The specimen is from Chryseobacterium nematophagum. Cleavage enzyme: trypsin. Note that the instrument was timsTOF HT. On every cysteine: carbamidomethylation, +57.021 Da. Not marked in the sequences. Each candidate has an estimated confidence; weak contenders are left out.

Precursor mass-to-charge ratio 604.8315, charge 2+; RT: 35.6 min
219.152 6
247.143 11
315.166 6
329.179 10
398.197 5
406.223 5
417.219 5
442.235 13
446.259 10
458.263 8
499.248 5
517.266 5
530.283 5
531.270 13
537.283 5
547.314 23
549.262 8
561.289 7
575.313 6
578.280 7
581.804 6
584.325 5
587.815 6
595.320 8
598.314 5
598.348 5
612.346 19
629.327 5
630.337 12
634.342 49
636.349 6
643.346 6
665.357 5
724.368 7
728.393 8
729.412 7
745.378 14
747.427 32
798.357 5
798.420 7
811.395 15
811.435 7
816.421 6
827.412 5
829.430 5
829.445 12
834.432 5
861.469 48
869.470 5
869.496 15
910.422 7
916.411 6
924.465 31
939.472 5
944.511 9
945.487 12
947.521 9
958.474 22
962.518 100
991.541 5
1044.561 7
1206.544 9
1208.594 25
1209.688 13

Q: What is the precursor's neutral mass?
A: It comes to 1207.648 Da, via (m/z − 1.00728) × 2.

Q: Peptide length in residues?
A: Length: 11 residues.

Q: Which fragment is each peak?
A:
446.259	y4
547.314	y5 +T
634.342	y6 +S
747.427	y7 +L
861.469	y8 +N
962.518	y9 +T
247.143	b2 +FV
575.313	b5 +TNL
315.166	y3-H2O
530.283	y5-NH3
729.412	y7-H2O
944.511	y9-H2O
945.487	y9-NH3
1044.561	y10-NH3
745.378	b7-H2O
219.152	a2

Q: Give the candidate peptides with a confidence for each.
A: FVTNLSTIDAK
Probability: 0.99
Close rivals: n/a

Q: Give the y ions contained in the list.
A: y4, y5, y6, y7, y8 and y9.

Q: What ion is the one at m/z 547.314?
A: The signal at m/z 547.314 is annotated y5: the last 5 residues (TIDAK), charge 1+.

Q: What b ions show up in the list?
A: b2 and b5.